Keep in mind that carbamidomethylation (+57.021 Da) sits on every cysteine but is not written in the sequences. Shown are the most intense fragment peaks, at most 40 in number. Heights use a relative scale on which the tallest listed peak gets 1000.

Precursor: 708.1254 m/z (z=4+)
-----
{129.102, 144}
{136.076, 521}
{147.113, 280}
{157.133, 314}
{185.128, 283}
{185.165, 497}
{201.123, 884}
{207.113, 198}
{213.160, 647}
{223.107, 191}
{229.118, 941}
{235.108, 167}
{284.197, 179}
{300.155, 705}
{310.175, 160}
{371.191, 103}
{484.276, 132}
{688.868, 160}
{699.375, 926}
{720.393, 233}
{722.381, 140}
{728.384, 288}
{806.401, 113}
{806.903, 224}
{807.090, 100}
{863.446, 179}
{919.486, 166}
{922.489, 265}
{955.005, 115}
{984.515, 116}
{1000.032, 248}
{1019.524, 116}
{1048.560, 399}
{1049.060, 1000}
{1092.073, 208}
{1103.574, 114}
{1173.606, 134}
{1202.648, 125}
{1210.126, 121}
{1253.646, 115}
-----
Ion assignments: {"147.113": "y1 +K", "310.175": "y2 +Y", "720.393": "y6", "1000.032": "y18++", "699.375": "y19+++ +P", "1092.073": "y20++ +S", "728.384": "y20+++", "1173.606": "y21++ +Y", "229.118": "b2 +DL", "300.155": "b3 +A", "484.276": "b5 +LA", "129.102": "y1-H2O", "201.123": "a2", "157.133": "int LA-CO", "185.128": "int LA", "207.113": "int AY-CO", "235.108": "int AY", "136.076": "imm Y"}
Candidates, best first:
* DLALAYSPGVAEPVREIGRDPELAYK, probability 90%
Modified residues: none
Elemental formula: C127H201N33O40
Theoretical neutral mass: 2828.4709 Da
Intensity explained: 57%
Backbone bonds with an ion: 9 of 25
Order taken from the database: D1-L2, L4-A5, G9-D20, P21-A24

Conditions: Sample conditions: material: biological traces on historical clothing; extract: SDS-PAGE single band, trypsin digest. The protease used was trypsin. Spectrometer: Orbitrap Astral.